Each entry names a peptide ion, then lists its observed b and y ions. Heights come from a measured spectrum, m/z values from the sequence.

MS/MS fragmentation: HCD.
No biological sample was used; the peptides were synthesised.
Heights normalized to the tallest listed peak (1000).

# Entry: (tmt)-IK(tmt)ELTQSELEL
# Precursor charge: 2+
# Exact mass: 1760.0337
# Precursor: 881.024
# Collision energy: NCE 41
586.376; I=1000 [b6++]
629.892; I=830 [b7++]
694.414; I=620 [b8++]
522.347; I=540 [b5++]
829.555; I=290 [b3]
343.254; I=250 [b1]
942.639; I=170 [b4]
700.512; I=150 [b2]
1043.687; I=120 [b5]
132.102; I=100 [y1]
1171.745; I=80 [b6]
750.956; I=50 [b9++]
1258.777; I=50 [b7]
1387.820; I=50 [b8]
261.145; I=30 [y2]
815.477; I=20 [b10++]

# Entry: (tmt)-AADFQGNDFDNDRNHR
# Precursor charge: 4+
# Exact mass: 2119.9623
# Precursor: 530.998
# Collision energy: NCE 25
680.293; I=1000 [y11++]
487.271; I=790 [b3]
634.340; I=310 [b4]
651.782; I=190 [y10++]
537.247; I=170 [y8++]
594.761; I=170 [y9++]
744.322; I=80 [y12++]
406.200; I=70 [y6++]
372.244; I=60 [b2]
463.713; I=60 [y7++]
762.398; I=50 [b5]
175.119; I=30 [y1]
291.665; I=20 [y4++]
301.207; I=20 [b1]
496.551; I=20 [y12+++]
582.322; I=20 [y4]
819.420; I=20 [b6]
453.864; I=10 [y11+++]
545.573; I=10 [y13+++]

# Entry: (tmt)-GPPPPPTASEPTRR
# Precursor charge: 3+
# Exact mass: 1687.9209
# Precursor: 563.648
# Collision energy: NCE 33
384.244; I=1000 [b2]
175.119; I=600 [y1]
265.164; I=539 [y4++]
1014.533; I=508 [y9]
287.192; I=446 [b1]
757.912; I=338 [b13++]
701.875; I=215 [y13++]
529.320; I=200 [y4]
1111.585; I=185 [y10]
653.349; I=139 [y12++]
556.296; I=123 [y10++]
745.395; I=123 [y6]

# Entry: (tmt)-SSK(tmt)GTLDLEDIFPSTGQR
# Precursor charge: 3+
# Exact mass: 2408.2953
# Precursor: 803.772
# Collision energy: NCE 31
752.917; I=1000 [b10++]
574.340; I=980 [b7++]
645.331; I=430 [y6]
809.459; I=410 [b11++]
882.993; I=340 [b12++]
1262.638; I=310 [y11]
905.484; I=300 [y8]
695.403; I=280 [b9++]
792.400; I=280 [y7]
630.882; I=160 [b8++]
1020.511; I=150 [y9]
516.826; I=110 [b6++]
1149.553; I=110 [y10]
175.119; I=90 [y1]
1118.099; I=80 [b17++]
460.284; I=70 [b5++]
1377.664; I=60 [y12]
548.279; I=40 [y5]
323.169; I=30 [y6++]
360.199; I=30 [y3]
1047.057; I=30 [y17++]
317.202; I=20 [b1]
381.250; I=20 [b3++]
396.704; I=20 [y7++]
409.760; I=20 [b4++]
975.035; I=20 [b14++]
1003.541; I=20 [y16++]
1147.672; I=20 [b7]
1490.749; I=20 [y13]
1504.826; I=20 [b10]
461.247; I=10 [y4]
931.519; I=10 [b13++]
1054.070; I=10 [b16++]
1389.799; I=10 [b9]
1617.910; I=10 [b11]
1764.978; I=10 [b12]

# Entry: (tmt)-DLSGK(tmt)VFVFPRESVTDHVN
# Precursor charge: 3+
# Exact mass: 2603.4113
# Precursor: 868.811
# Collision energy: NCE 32
1118.623; I=1000 [b16++]
369.188; I=455 [y3]
603.368; I=455 [b7++]
726.437; I=455 [b9++]
529.834; I=364 [b6++]
652.903; I=364 [b8++]
1187.152; I=364 [b17++]
232.129; I=273 [y2]
345.197; I=273 [b1]
133.061; I=182 [y1]
480.300; I=182 [b5++]
1010.585; I=182 [b14++]
458.281; I=91 [b2]
917.535; I=91 [b12++]

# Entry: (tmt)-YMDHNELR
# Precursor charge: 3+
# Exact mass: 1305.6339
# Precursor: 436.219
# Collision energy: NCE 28
531.289; I=1000 [y4]
639.301; I=990 [b3]
388.684; I=780 [b4++]
334.677; I=750 [y5++]
288.203; I=580 [y2]
445.705; I=560 [b5++]
417.246; I=430 [y3]
510.226; I=380 [b6++]
175.119; I=230 [y1]
393.234; I=160 [b1]
524.274; I=120 [b2]
392.191; I=60 [y6++]
457.711; I=60 [y7++]
668.347; I=60 [y5]
566.768; I=50 [b7++]
776.360; I=40 [b4]
783.374; I=30 [y6]
914.415; I=20 [y7]
266.148; I=10 [y4++]

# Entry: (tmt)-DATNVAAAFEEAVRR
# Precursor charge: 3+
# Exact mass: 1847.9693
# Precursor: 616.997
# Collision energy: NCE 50
631.325; I=1000 [b4]
175.119; I=380 [y1]
517.282; I=330 [b3]
416.234; I=250 [b2]
345.197; I=230 [b1]
730.393; I=180 [b5]
801.430; I=80 [b6]
251.166; I=30 [y4++]
872.468; I=30 [b7]
315.688; I=20 [y5++]
501.326; I=20 [y4]

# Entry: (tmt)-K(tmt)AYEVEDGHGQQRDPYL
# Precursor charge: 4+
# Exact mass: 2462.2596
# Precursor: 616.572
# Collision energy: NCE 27
647.358; I=1000 [b7++]
585.786; I=540 [y10++]
691.357; I=400 [b14+++]
675.869; I=370 [b8++]
496.601; I=310 [b9+++]
976.485; I=200 [y8]
558.295; I=170 [b11+++]
515.609; I=160 [b10+++]
778.062; I=160 [b16+++]
392.218; I=150 [y3]
589.845; I=140 [b6++]
132.102; I=90 [y1]
723.708; I=80 [b15+++]
600.981; I=70 [b12+++]
475.789; I=60 [b4++]
557.275; I=60 [y9++]
791.405; I=60 [y6]
525.323; I=50 [b5++]
643.300; I=50 [y11++]
653.015; I=50 [b13+++]
295.165; I=40 [y2]
744.398; I=40 [b9++]
919.463; I=40 [y7]
411.268; I=30 [b3++]
663.346; I=30 [y5]
294.218; I=20 [b1++]
329.736; I=20 [b2++]
507.245; I=20 [y4]
488.746; I=10 [y8++]
757.355; I=10 [y13++]

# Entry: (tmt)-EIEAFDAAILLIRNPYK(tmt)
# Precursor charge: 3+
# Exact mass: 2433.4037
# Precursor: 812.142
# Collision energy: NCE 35
750.977; I=1000 [y11++]
359.213; I=667 [b1]
636.392; I=667 [y3]
934.472; I=667 [b6]
1076.546; I=667 [b8]
601.339; I=500 [b3]
750.435; I=500 [y4]
917.543; I=500 [y14++]
982.064; I=500 [y15++]
1038.606; I=500 [y16++]
376.276; I=333 [y1]
472.297; I=333 [b2]
672.377; I=333 [b4]
842.995; I=333 [b13++]
882.024; I=167 [y13++]
900.017; I=167 [b14++]
1005.509; I=167 [b7]
1132.704; I=167 [y7]
1189.630; I=167 [b9]
1245.788; I=167 [y8]

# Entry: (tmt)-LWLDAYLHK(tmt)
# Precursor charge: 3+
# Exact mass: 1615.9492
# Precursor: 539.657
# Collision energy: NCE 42
757.445; I=1000 [b4]
376.276; I=970 [y1]
513.335; I=780 [y2]
257.171; I=660 [y2++]
828.482; I=440 [b5]
343.254; I=370 [b1]
529.334; I=340 [b2]
626.419; I=180 [y3]
642.418; I=160 [b3]
991.545; I=120 [b6]
313.713; I=60 [y3++]
789.482; I=30 [y4]
430.763; I=20 [y5++]
975.546; I=20 [y6]
395.245; I=10 [y4++]
860.519; I=10 [y5]
1104.629; I=10 [b7]